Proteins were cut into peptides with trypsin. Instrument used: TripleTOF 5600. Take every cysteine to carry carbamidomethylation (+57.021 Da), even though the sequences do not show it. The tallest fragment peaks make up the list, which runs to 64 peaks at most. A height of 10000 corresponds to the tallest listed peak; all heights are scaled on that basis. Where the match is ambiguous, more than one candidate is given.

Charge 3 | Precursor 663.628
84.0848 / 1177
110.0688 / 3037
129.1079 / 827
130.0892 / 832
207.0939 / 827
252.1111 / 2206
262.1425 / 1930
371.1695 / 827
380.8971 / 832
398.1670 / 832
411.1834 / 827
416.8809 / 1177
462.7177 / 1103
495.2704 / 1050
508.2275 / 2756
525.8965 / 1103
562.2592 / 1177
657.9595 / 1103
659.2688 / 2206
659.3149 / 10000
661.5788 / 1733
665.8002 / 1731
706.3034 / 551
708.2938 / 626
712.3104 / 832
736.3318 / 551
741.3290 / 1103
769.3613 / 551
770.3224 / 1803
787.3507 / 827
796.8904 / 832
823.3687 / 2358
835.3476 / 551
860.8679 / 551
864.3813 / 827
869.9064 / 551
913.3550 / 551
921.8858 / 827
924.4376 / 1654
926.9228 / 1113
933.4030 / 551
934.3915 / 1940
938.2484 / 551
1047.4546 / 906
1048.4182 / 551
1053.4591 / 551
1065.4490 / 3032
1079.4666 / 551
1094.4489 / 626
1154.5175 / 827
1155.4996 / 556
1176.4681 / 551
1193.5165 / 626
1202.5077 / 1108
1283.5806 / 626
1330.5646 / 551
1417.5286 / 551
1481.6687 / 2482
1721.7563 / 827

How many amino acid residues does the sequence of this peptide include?
Its length is 17 residues.

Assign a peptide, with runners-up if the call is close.
HNQQPTETEHQPGNEDK
Probability correct: 99%

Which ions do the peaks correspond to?
262.1425	y2
787.3507	y7
462.7177	y8 2+
1053.4591	y9
1154.5175	y10
1481.6687	y13
741.3290	y13 2+
252.1111	b2
508.2275	b4
1065.4490	b9
1202.5077	b10
1330.5646	b11
665.8002	b11 2+
864.3813	b15 2+
921.8858	b16 2+
769.3613	y7-H2O
770.3224	y7-NH3
860.8679	y15-NH3 2+
1047.4546	b9-H2O
1048.4182	b9-NH3
913.3550	b16-NH3 2+
657.9595	parent-NH3 3+
371.1695	internal NQQ
398.1670	internal PGNE
110.0688	immonium H